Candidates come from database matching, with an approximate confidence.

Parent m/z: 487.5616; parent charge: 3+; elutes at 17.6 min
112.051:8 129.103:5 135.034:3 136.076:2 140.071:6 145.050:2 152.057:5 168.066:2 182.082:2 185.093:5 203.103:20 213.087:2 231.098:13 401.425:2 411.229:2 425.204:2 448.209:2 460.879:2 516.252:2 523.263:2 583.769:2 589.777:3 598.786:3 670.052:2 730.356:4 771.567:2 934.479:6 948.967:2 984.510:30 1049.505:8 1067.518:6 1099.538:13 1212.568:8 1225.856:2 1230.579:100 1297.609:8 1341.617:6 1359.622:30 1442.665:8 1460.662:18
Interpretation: TEMDSRTKSKDY
Conf.: 99%
Modifications: none
Monoisotopic mass: 1459.6613 Da
Bond coverage: 6 of 11
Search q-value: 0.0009
Annotation: 136.076 immonium Y, 182.082 y1, 203.103 a2, 213.087 b2-H2O, 231.098 b2, 425.204 y3, 984.510 y8, 1099.538 y9, 1212.568 y10-H2O, 1230.579 y10, 1341.617 y11-H2O, 1359.622 y11, 1460.662 precursor

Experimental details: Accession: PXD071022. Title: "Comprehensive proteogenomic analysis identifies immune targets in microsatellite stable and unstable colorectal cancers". Species sampled: Homo sapiens. Sample conditions: material: primary tumor tissue (large intestine); clinical group: colorectal adenocarcinoma; extract: HLA class I peptides (W6/32 immunoprecipitation). No digest: the peptides were measured without adding a protease. Mass spectrometer: Orbitrap Ascend.